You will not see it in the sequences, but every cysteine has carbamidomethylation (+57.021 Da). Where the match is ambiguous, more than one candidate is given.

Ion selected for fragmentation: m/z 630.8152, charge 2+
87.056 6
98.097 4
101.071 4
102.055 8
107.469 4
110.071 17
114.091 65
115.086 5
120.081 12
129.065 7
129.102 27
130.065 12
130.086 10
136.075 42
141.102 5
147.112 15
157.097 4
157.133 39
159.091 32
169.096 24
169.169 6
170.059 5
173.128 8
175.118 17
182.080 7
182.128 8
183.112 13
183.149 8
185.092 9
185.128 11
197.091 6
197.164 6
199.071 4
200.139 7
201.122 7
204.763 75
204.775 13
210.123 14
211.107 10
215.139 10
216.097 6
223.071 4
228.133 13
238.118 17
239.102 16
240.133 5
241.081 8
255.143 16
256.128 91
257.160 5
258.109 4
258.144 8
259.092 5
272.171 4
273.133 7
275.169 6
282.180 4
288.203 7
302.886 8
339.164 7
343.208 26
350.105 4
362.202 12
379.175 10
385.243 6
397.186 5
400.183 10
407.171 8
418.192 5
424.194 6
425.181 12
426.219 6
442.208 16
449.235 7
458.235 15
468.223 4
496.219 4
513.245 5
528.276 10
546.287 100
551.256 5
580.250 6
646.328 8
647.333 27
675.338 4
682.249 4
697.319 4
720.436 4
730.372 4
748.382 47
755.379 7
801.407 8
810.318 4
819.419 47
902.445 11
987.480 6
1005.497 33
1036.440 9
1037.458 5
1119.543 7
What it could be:
  (+42.01)-VNWATTPSSQK (0.50)
Measured neutral mass: 1259.616 Da
Fragment ions: 147.112 is y1; 275.169 is y2; 362.202 is y3; 449.235 is y4; 546.287 is y5; 647.333 is y6; 748.382 is y7; 819.419 is y8; 1005.497 is y9; 1119.543 is y10; 256.128 is b2; 442.208 is b3; 513.245 is b4; 129.102 is y1-H2O; 130.086 is y1-NH3; 257.160 is y2-H2O; 258.144 is y2-NH3; 528.276 is y5-H2O; 730.372 is y7-H2O; 801.407 is y8-H2O; 987.480 is y9-H2O; 238.118 is b2-H2O; 239.102 is b2-NH3; 424.194 is b3-H2O; 425.181 is b3-NH3; 496.219 is b4-NH3; 114.091 is a1; 228.133 is a2; 157.097 is int PS-CO; 185.092 is int PS; 216.097 is int SQ; 400.183 is int PSSQ; 87.056 is imm(N); 101.071 is imm(Q); 159.091 is imm(W)

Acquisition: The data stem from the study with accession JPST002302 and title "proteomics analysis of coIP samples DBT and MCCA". The sample is from Mus musculus. The sample: genotype: wild type; treatment: anti-MCCA antibody pull-down. Digestion protease: trypsin. Acquisition: HCD on Q Exactive.